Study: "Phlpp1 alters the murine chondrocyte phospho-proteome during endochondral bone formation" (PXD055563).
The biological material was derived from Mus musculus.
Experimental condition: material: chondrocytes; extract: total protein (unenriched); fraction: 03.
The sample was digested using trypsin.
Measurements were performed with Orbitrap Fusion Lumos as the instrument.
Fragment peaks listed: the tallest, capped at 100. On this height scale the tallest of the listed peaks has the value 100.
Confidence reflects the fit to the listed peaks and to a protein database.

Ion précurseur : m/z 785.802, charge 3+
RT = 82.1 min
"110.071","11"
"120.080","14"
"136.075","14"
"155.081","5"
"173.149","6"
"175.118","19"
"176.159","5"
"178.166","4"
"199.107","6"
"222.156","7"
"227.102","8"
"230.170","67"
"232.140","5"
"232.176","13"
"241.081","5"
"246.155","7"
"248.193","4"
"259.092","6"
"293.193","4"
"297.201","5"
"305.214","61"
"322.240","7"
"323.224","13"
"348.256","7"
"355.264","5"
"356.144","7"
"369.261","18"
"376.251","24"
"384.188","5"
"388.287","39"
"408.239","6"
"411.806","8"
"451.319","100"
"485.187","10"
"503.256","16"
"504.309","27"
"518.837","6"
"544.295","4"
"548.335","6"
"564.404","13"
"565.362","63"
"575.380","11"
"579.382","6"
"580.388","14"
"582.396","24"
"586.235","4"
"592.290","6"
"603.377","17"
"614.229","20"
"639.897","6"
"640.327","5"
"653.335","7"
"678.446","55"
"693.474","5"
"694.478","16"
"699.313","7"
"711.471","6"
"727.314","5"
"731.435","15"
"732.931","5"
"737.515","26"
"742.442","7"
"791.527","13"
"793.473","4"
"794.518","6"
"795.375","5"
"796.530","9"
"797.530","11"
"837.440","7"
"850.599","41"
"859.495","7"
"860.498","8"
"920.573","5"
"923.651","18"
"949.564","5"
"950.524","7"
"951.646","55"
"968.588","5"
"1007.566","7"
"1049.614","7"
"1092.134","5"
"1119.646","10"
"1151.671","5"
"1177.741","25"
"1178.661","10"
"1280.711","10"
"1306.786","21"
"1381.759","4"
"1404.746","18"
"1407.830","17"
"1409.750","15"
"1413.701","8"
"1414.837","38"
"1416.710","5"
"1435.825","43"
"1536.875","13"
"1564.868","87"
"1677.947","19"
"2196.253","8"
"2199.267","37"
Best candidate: [TMTpro]-K[TMTpro]LTPEEEEILNK[TMTpro] (very strong, 99%)
Elemental formula: C87[13C]21H182N18[15N]6O32; Theoretical neutral mass: 2354.3879 Da; Backbone bonds with an ion: 10 of 11; Protein: Small ribosomal subunit protein eS8 (Rps8, P62242); Position in protein: 128-139; Species: Mus musculus; Precursor neutral mass: 2354.384 Da
Labelled peaks:
199.107 TP internal
227.102 PE internal
241.081 EE-H2O internal
259.092 EE internal
305.214 intact tag
356.144 PEE internal
369.261 b1++
451.319 y1
485.187 PEEE internal
548.335 y2-NH3
565.362 y2
614.229 PEEEE internal
678.446 y3
727.314 PEEEEI internal
737.515 b1
791.527 y4
850.599 b2
920.573 y5
923.651 a3
951.646 b3
1049.614 y6
1177.741 b5
1178.661 y7
1306.786 b6
1404.746 y9
1407.830 a7
1435.825 b7
1536.875 a8
1564.868 b8
1677.947 b9